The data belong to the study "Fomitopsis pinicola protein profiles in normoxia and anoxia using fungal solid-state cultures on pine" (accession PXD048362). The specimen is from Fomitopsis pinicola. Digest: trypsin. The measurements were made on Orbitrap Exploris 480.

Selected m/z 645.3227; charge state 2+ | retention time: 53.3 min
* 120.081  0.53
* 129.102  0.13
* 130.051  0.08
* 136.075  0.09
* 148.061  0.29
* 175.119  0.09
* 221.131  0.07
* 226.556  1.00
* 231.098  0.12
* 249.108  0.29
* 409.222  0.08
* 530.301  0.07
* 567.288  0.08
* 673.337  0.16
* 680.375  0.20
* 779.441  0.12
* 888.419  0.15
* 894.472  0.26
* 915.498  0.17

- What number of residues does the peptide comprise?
  The peptide has 12 residues.

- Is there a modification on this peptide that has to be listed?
  None to report.

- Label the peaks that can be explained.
  148.061 y1 +E | 249.108 y2 +T | 409.222 b4 | 567.288 b6 +SA | 680.375 b7 +I | 779.441 b8 +V | 894.472 b9 +D | 130.051 y1-H2O | 231.098 y2-H2O | 120.081 immonium F

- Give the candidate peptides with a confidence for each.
  VTAHSAIVDFTE
Posterior probability: 99%

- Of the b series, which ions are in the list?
  b4, b6, b7, b8 and b9.

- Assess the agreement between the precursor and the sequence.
  A theoretical m/z of 645.3222 puts the error at +0.7 ppm.